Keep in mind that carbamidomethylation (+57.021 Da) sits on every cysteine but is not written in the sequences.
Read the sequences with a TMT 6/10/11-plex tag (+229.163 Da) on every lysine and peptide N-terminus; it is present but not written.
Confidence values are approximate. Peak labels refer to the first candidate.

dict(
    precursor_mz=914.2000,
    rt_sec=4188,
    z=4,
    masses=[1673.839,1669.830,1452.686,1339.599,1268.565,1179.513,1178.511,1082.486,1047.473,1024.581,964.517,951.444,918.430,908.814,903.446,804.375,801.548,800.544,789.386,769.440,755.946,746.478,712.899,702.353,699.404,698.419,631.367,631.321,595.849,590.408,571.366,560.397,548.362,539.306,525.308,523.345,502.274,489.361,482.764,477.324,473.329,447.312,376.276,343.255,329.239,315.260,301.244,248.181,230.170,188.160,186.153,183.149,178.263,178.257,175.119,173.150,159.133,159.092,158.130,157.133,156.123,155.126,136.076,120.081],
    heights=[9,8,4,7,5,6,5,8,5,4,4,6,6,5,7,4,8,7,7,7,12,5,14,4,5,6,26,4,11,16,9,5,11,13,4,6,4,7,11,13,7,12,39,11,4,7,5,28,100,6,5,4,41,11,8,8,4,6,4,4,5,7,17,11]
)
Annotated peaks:
mz,ion
120.081,Imm-F
136.076,Imm-Y
175.119,y1
230.170,cleaved tag
482.764,b6²⁺
502.274,y4
539.306,b7²⁺
595.849,b8²⁺
631.321,y5
631.367,b9²⁺
698.419,b4
702.353,y6
712.899,b10²⁺
769.440,b11²⁺
789.386,y7
918.430,y8
964.517,b6
1047.473,y9
1178.511,y10
1179.513,y10 iso1
Hits:
* AFIHHELLAYLYSSADQSSLMEESAEQAQR (99%)
PTMs: only the fixed ones; Intensity explained: 41%; Bonds covered: 15 of 29; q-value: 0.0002; Neutral mass: 3652.771 Da; Residues whose order the peaks leave open: A1-H4, H5-E6, Y12-L20, Q27-Q29

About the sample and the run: The sample is from Cricetulus griseus. The sample: tmt channels: CHO-K1-IgG cells, CHL-YN-IgG cells, lung tissue (triplicates); fraction: 12. The proteins underwent trypsin digestion. Instrument: Orbitrap Fusion Lumos, HCD.